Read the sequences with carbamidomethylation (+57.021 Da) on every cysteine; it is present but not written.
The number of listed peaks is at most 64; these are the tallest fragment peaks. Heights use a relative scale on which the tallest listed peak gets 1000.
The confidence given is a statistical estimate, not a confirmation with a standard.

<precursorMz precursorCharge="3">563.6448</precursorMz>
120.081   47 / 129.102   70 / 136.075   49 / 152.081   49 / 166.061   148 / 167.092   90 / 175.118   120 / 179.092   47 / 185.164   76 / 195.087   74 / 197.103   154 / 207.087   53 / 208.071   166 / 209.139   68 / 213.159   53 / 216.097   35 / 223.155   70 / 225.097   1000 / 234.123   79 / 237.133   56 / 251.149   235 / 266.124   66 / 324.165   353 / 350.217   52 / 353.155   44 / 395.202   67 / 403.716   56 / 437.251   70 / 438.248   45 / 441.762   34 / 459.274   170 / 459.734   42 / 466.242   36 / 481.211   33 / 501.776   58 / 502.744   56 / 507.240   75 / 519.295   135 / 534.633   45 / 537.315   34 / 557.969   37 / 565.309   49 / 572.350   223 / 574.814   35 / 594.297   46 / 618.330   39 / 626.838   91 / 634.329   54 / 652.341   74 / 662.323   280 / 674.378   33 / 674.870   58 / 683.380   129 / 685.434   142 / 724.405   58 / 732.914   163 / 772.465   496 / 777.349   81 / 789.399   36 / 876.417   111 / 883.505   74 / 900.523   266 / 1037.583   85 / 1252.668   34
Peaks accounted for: 225.097 b(2), 772.465 y(7), 324.165 b(3), 900.523 y(8), 572.350 y(5), 732.914 y(13)²⁺, 197.103 a(2), 685.434 y(6), 519.295 y(9)²⁺, 683.380 y(12)²⁺, 175.118 y(1), 626.838 y(11)²⁺, 1037.583 y(9), 185.164 internal VI-CO, 883.505 y(8)-NH3, 652.341 b(6), 437.251 b(4), 209.139 internal HV-CO, 395.202 b(7)²⁺, 266.124 internal QH, 724.405 y(13)-NH3²⁺, 674.870 y(12)-NH3²⁺, 237.133 internal HV, 502.744 b(9)²⁺, 634.329 b(6)-H2O, 207.087 b(2)-H2O, 213.159 internal VI, 350.217 internal HVI, 534.633 y(14)³⁺, 353.155 internal SQH, 618.330 y(11)-NH3²⁺, 557.969 precursor-NH3³⁺, 466.242 internal ISQH, 789.399 b(7), 574.814 y(10)-NH3²⁺, 216.097 internal SQ, 1252.668 y(11), 441.762 y(8)-H2O²⁺, 481.211 internal SQHQ, 674.378 y(12)-H2O²⁺
Proposed peptide: SHVISQHQSLLGNIR
Match confidence: very high, 99%
Mods: none | Mass error: +0.5 ppm | Explained intensity: 69% | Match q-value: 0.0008 | Order taken from the database: S5-Q6, L11-I14

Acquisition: Conditions of this sample: material: lung. The proteins had been digested by trypsin. Fragmented by HCD.